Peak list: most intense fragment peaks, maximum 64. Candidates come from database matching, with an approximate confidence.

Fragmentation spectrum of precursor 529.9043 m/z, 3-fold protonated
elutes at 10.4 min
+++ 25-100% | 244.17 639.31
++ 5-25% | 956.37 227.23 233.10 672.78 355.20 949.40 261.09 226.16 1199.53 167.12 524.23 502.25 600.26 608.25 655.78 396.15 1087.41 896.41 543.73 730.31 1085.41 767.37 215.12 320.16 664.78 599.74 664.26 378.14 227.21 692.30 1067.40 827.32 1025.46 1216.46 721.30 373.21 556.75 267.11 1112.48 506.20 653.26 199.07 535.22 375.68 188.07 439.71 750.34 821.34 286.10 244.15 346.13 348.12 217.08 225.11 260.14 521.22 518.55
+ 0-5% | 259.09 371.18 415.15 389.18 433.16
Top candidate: KMESSEEQHEEPK, 99%
PTMs: none
Intensity explained: 75%
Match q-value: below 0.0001
Peak annotations: 244.17 -> y2; 373.21 -> y3; 502.25 -> y4; 639.31 -> y5; 320.16 -> y5^2+; 767.37 -> y6; 896.41 -> y7; 1025.46 -> y8; 1112.48 -> y9; 556.75 -> y9^2+; 1199.53 -> y10; 600.26 -> y10^2+; 730.31 -> y12^2+; 260.14 -> b2; 389.18 -> b3; 692.30 -> b6; 821.34 -> b7; 949.40 -> b8; 543.73 -> b9^2+; 608.25 -> b10^2+; 672.78 -> b11^2+; 721.30 -> b12^2+; 226.16 -> y2-18; 355.20 -> y3-18; 750.34 -> y6-17; 375.68 -> y6-17^2+; 439.71 -> y7-18^2+; 655.78 -> y11-18^2+; 371.18 -> b3-18; 535.22 -> b9-17^2+; 599.74 -> b10-17^2+; 664.26 -> b11-17^2+; 524.23 -> p-17^3+; 199.07 -> int. ES-18; 217.08 -> int. ES; 233.10 -> int. ME-28; 259.09 -> int. EE; 261.09 -> int. ME; 267.11 -> int. HE; 346.13 -> int. SEE; 348.12 -> int. MES; 378.14 -> int. HEE-18; 396.15 -> int. HEE; 433.16 -> int. ESSE

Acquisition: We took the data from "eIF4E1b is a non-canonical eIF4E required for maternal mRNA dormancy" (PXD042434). The sample comes from Danio rerio. Protease: trypsin. Peptides were fragmented with HCD.